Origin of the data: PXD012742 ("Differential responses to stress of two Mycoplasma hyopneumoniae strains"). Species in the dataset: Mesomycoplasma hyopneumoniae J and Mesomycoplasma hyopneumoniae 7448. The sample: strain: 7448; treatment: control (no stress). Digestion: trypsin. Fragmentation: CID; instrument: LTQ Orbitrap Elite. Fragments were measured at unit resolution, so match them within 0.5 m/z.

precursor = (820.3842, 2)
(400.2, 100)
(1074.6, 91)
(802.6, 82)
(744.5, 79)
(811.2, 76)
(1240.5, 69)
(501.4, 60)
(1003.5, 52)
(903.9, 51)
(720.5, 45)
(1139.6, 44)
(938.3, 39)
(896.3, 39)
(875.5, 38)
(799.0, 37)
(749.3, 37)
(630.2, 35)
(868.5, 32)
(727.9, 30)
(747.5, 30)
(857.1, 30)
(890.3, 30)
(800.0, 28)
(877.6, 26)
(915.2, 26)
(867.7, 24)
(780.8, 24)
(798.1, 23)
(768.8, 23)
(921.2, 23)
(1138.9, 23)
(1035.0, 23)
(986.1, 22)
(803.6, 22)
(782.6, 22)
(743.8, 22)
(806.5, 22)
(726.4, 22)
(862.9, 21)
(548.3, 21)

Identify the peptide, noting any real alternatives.
STMFVAQMNETPGAR
Confidence: 99%

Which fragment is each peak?
400.2 → y4
501.4 → y5
630.2 → y6
744.5 → y7
875.5 → y8
1003.5 → y9
1074.6 → y10
896.3 → b8
1139.6 → b10
1240.5 → b11
548.3 → b5-H2O
747.5 → b7-H2O
726.4 → y13^2+ or y7-H2O
811.2 → precursor-H2O^2+

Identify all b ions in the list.
b8, b10 and b11.

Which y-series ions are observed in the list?
y4, y5, y6, y7, y8, y9 and y10.

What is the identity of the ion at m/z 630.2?
At m/z 630.2: y6, corresponding to the last 6 residues (ETPGAR), charge 1+.

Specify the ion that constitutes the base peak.
m/z: 400.2 | Ion: y4 | Description: the last 4 residues (PGAR), charge 1+